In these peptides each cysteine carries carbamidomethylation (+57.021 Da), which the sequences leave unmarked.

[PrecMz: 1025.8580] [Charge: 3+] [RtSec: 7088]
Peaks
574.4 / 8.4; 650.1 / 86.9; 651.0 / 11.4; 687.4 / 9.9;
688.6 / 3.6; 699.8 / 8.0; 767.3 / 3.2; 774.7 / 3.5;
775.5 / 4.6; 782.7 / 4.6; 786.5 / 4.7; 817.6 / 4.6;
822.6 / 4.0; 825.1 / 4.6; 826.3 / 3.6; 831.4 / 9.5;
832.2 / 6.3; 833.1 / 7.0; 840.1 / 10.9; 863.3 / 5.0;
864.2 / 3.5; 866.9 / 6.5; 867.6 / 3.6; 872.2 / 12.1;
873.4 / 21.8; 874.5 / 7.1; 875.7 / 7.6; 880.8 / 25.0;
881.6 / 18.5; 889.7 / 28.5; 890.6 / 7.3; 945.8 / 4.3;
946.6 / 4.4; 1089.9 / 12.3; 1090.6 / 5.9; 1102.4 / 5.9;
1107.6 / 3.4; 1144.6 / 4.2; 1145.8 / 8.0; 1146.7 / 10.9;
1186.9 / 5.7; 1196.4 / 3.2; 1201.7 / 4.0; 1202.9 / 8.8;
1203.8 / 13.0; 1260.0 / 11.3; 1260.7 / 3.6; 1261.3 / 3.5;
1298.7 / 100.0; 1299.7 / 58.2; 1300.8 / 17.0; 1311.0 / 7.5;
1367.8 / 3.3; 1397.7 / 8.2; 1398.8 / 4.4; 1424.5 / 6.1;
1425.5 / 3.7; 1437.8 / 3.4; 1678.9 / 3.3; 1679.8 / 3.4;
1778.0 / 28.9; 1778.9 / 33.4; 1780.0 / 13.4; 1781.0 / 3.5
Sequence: VENNTLNLTWNHELVPGGDVSVINQQGK
Probability correct: 0.99
Not ruled out: n/a
Modified residues: none
Error: +3.3 ppm
Bond coverage: 11 of 27
From protein: Uncharacterized protein (Bd0498, Q6MQH0)
Protein positions: 98-125
Protein's organism: Bdellovibrio bacteriovorus
Observed mass: 3074.552 Da
Order not shown by the fragments: V1-E2, N3-T5, L6-L8, T9-L14, G18-V20, N24-K28
Ion assignments: 574.4: y5, 650.1: y13^2+, 687.4: y6, 688.6: y6 iso1, 786.5: y7, 831.4: b14-H2O^2+ or b14-NH3^2+, 840.1: b14^2+, 873.4: y8, 874.5: y8 iso1, 889.7: b15^2+, 1089.9: y20^2+, 1144.6: y11, 1145.8: b21^2+, 1201.7: y12, 1260.0: y23^2+, 1298.7: y13, 1397.7: y14, 1398.8: y14 iso1, 1424.5: y26^2+, 1678.9: b14, 1679.8: b14 iso1, 1778.0: b15, 1778.9: b15 iso1

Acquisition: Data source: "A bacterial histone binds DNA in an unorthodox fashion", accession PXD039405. Experimental condition: organism: Bdellovibrio bacteriovorus; material: cells; extract: sucrose gradient top fraction (soluble cytosolic proteins); method: LTQ Orbitrap Velos, CID, 120 min stepped gradient. The sample was digested using trypsin. Fragmentation technique: CID. Low-resolution MS/MS; allow 0.5 m/z on fragment masses.